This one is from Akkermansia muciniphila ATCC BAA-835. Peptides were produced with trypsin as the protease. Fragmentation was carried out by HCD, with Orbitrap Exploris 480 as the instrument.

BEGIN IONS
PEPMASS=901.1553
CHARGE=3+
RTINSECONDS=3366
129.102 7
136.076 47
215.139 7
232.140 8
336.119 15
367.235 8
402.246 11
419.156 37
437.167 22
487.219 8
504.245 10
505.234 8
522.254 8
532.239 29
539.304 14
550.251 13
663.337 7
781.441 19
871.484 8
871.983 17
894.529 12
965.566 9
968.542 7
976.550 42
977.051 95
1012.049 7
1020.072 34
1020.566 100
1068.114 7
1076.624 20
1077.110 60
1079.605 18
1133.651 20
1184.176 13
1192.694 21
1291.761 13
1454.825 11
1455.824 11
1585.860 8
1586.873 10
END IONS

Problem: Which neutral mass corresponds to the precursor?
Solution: Mass (neutral) 2700.444 Da, computed as (m/z − 1.00728) × 3.

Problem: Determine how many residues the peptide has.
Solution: It has 26 residues.

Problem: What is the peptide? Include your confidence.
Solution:
* DGYTLLSPLGVMYVLNALGGKHGIGR, 99%

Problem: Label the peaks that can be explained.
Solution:
| m/z | ion |
|---|---|
| 136.08 | immonium Y |
| 215.14 | int. TL |
| 232.14 | y2 |
| 336.12 | b3 |
| 367.24 | int. PLGV |
| 402.25 | y4 |
| 419.16 | b4-H2O |
| 437.17 | b4 |
| 522.25 | a5 |
| 532.24 | b5-H2O |
| 539.30 | y5 |
| 550.25 | b5 |
| 663.34 | b6 |
| 781.44 | y8 |
| 871.48 | y17^2 |
| 894.53 | y9 |
| 965.57 | y10 |
| 976.55 | y19^2 |
| 977.05 | y19^2 13C |
| 1020.07 | y20^2 |
| 1079.61 | y11 |
| 1192.69 | y12 |
| 1291.76 | y13 |
| 1454.83 | y14 |
| 1455.82 | y14 13C |
| 1585.86 | y15 |
| 1586.87 | y15 13C |